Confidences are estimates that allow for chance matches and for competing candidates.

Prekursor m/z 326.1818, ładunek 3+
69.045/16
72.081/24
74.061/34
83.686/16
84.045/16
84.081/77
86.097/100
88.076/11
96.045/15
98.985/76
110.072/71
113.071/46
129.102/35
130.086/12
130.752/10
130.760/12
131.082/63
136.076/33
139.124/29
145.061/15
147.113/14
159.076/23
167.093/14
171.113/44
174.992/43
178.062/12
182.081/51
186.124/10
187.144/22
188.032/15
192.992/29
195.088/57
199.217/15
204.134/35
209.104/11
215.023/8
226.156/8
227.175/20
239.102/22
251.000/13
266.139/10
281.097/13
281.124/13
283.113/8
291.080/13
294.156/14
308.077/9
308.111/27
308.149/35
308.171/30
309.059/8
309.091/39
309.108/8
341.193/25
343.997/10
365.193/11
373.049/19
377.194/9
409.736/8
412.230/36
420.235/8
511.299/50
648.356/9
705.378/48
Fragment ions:
147.113,y1 +K
74.061,y1(2+)
204.134,y2 +G
341.193,y3 +H
412.230,y4 +A
511.299,y5 +V
648.356,y6 +H
705.378,y7 +G
409.736,y8(2+) +I
159.076,b2 +GT
129.102,y1-H2O
130.086,y1-NH3
186.124,y2-H2O
131.082,a2
294.156,int. GHV
308.171,int. IGH
365.193,int. GHVA
72.081,Imm-V
84.081,Imm-K-NH3
86.097,Imm-L/I
110.072,Imm-H
Match: GTIGHVAHGK
ID confidence: high, 99%
Calculated mass: 975.5250 Da; Mass error: -1.5 ppm; Explained intensity: 45%; Bonds covered: 8 of 9; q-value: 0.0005; Measured neutral mass: 975.524 Da; Order taken from the database: G1-T2

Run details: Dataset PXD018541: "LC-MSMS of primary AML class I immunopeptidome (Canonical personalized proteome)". Sample source (organism): Homo sapiens. Experimental condition: material: leukemic blasts; clinical group: acute myeloid leukemia; extract: MHC class I peptides. Measurement was carried out with no protease digestion. The measurements were made on Q Exactive HF.